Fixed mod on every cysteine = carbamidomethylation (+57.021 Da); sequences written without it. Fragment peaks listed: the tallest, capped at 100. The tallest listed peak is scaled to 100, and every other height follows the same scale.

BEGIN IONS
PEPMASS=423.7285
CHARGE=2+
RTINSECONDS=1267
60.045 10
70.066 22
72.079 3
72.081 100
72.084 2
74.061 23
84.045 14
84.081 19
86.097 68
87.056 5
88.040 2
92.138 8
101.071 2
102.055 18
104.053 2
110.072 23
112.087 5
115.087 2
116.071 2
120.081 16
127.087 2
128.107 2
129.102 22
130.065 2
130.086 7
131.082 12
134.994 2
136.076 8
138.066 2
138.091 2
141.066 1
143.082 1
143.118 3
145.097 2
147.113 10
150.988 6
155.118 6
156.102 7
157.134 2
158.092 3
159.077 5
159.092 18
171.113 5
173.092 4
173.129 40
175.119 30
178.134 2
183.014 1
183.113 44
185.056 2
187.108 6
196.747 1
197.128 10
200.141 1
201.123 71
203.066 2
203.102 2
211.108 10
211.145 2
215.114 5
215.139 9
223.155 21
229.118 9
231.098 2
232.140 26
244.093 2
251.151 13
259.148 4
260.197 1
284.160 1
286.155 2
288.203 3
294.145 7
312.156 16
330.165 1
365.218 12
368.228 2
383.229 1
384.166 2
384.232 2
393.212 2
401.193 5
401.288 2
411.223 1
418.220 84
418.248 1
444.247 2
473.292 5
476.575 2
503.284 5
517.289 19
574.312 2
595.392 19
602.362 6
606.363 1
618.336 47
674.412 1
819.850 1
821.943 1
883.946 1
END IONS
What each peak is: 175.119 = y1 +R, 232.140 = y2 +G, 418.220 = y3 +W, 517.289 = y4 +V, 259.148 = y4++, 618.336 = y5 +T, 229.118 = b2 +EV, 330.165 = b3 +T, 158.092 = y1-NH3, 215.114 = y2-NH3, 401.193 = y3-NH3, 211.108 = b2-H2O, 312.156 = b3-H2O, 411.223 = b4-H2O, 102.055 = a1, 201.123 = a2, 286.155 = internal-VW, 72.081 = Imm-V, 74.061 = Imm-T, 84.045 = Imm-E-H2O, 112.087 = Imm-R-NH3, 159.092 = Imm-W
Potential peptides:
#1 EVTVWGR (prob. 0.99)
PTMs: none; Chemical formula: C38H59N11O11; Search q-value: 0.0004; Source protein: Electron transfer flavoprotein small subunit (carD, C7G574); Protein's organism: Roseburia intestinalis; Neutral mass: 845.442 Da; Order not fixed by the main ion series: E1-V2

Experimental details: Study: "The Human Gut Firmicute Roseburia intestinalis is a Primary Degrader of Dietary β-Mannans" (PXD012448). The sample is from Roseburia intestinalis L1-82. Mid-exponential cultures; bead-beating lysis, TCA precipitation, SDS-PAGE cut into five slices, in-gel tryptic digestion, C18 ZipTip desalting; nanoLC-MS/MS on Q Exactive; MaxQuant label-free quantification. Sample conditions: strain: L1-82; genome: PRJNA30005; medium: YCFA with 0.5% acetylated galactoglucomannan; time: mid-exponential phase. Protease for the digest: trypsin. Acquisition details: instrument Q Exactive, fragmentation HCD.